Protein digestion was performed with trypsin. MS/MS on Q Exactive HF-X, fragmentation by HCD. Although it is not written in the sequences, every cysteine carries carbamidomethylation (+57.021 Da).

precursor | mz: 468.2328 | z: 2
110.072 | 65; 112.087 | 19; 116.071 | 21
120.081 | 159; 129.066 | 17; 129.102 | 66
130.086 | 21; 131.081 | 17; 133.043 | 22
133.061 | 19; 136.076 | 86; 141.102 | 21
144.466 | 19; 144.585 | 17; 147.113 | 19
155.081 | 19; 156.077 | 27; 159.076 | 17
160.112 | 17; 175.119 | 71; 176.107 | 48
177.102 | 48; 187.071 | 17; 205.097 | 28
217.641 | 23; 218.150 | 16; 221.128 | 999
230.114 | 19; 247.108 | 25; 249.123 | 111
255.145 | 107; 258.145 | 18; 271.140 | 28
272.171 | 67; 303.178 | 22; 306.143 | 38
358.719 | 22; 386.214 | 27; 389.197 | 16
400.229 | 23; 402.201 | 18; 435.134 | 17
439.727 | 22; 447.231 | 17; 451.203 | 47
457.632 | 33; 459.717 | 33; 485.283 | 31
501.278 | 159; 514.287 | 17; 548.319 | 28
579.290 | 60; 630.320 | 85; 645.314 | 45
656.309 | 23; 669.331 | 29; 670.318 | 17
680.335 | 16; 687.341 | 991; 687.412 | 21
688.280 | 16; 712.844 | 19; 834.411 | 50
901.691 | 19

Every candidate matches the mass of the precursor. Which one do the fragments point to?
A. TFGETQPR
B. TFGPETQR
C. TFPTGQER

A: TFGETQPR. Matched fragment ions of the b and y series: 9 for A, 7 for B and 5 for C.

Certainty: near certain, 99%
Labelled peaks: 221.128: a2, 687.341: y6, 501.278: y4, 120.081: F immonium, 249.123: b2, 255.145: y2-NH3, 630.320: y5, 175.119: y1, 272.171: y2, 834.411: y7, 177.102: internal-FG-CO, 306.143: b3, 459.717: p-NH3 2+, 669.331: y6-H2O, 205.097: internal-FG, 400.229: y3, 112.087: R-NH3 immonium, 230.114: internal-TQ, 670.318: y6-NH3, 159.076: internal-GE-CO, 187.071: internal-GE